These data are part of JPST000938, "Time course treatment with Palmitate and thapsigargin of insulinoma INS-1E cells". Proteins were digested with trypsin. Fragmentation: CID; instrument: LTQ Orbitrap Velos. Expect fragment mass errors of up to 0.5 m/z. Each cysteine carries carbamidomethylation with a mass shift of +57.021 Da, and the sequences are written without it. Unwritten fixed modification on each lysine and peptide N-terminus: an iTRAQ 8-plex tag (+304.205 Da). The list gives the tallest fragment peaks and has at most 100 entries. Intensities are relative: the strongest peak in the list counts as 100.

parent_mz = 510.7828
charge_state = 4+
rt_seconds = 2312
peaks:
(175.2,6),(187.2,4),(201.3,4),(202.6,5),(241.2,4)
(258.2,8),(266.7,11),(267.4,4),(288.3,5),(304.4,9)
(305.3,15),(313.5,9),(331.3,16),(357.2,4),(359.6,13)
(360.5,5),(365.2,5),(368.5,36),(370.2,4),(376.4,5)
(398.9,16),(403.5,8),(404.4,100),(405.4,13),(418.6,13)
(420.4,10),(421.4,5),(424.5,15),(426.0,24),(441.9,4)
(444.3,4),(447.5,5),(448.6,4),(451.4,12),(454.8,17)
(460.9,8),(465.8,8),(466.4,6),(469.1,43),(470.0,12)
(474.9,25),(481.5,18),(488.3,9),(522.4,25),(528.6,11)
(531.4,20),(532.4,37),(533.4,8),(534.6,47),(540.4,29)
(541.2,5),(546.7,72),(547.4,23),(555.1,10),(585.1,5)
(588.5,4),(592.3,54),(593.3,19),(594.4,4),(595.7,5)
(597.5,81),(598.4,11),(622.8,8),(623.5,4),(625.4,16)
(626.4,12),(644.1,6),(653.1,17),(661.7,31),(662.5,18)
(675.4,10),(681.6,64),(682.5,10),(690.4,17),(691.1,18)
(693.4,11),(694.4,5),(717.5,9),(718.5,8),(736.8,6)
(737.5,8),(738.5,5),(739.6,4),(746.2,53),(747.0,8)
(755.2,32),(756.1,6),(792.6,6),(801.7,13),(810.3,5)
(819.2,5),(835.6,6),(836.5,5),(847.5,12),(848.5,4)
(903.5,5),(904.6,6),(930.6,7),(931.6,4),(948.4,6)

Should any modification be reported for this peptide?
No modification to report.

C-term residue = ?
R, arginine.

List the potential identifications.
VQEGETIEDGAKR
Confidence: secure
Other candidates: none found

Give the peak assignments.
[(175.2, "y1"), (304.4, "y2++"), (368.5, "y4++"), (426.0, "y5++"), (597.5, "y8++"), (398.9, "y8+++"), (460.9, "y10+++"), (755.2, "y11++"), (819.2, "y12++"), (404.4, "b1"), (532.4, "b2"), (847.5, "b5"), (948.4, "b6"), (474.9, "b6++"), (531.4, "b7++"), (522.4, "b7-H2O++"), (376.4, "a1"), (546.7, "y12+++ or y7++"), (661.7, "b3 or y9++"), (681.6, "b10++ or y10-H2O++"), (717.5, "b11++ or y4-H2O"), (405.4, "b1 isotope"), (533.4, "b2 isotope"), (848.5, "b5 isotope")]

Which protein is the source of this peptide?
Oxidized purine nucleoside triphosphate hydrolase (Nudt1, P53369, Rattus norvegicus), residues 39 to 51.

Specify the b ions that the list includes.
b1, b2, b5, b6 and b7.

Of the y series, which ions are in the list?
y1, y2, y4, y5, y8, y10, y11 and y12.